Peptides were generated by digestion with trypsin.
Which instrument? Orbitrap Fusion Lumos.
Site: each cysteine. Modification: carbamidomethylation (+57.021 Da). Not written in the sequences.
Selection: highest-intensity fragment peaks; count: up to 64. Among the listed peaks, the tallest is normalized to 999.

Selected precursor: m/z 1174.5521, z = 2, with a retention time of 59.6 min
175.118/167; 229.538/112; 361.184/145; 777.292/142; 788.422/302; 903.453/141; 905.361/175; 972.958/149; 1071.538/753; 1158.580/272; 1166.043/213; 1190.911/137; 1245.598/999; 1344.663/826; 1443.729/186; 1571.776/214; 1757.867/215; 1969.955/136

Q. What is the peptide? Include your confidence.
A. EFQDAGEQVVSSPADVAEKADR
Confidence: 99%

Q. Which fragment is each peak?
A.
mz,ion
175.118,y1
361.184,y3
788.422,y7
903.453,y8
1071.538,y10
1158.580,y11
1245.598,y12
1344.663,y13
1443.729,y14
1571.776,y15
1757.867,y17
777.292,b7
905.361,b8
1166.043,parent-NH3^2

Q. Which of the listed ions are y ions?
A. y1, y3, y7, y8, y10, y11, y12, y13, y14, y15 and y17.

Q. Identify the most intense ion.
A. The ion y12 accounts for m/z 1245.598: the last 12 residues (SSPADVAEKADR), charge 1+.